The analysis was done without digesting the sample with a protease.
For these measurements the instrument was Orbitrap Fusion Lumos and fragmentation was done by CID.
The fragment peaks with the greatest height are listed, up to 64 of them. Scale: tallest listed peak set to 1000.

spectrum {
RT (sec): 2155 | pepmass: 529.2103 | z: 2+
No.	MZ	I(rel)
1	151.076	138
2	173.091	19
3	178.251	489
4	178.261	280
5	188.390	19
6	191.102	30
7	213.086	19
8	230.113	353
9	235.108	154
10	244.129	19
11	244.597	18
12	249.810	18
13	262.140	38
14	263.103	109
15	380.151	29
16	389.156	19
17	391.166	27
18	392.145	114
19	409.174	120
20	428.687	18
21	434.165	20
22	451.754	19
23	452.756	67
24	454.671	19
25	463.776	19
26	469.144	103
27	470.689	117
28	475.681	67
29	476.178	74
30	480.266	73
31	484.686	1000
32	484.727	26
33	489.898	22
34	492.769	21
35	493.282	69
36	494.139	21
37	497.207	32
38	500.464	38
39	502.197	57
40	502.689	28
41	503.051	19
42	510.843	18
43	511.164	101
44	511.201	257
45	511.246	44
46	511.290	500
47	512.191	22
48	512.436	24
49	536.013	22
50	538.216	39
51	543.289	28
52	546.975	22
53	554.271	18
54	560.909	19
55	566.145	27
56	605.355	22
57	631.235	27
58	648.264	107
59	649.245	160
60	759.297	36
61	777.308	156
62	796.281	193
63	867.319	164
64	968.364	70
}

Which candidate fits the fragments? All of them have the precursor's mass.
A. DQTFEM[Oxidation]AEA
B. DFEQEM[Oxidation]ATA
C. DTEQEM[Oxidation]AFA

DFEQEM[Oxidation]ATA, option B. The matched b and y ions number 1 for A, 10 for B and 1 for C.

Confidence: 99%
Peaks accounted for:
b(6)	796.281
b(7)	867.319
b(5)	649.245
y(7)-H2O	777.308
a(2)	235.108
y(4)	409.174
b(3)	392.145
b(2)	263.103
y(6)-H2O	648.264
internal-QEM[Oxidation]A	476.178
b(8)	968.364
b(4)-H2O	502.197
y(5)	538.216
y(3)	262.140
precursor-CH4SO^2	497.207
y(2)	191.102
y(4)-H2O	391.166
b(5)-H2O	631.235
y(3)-H2O	244.129
y(2)-H2O	173.091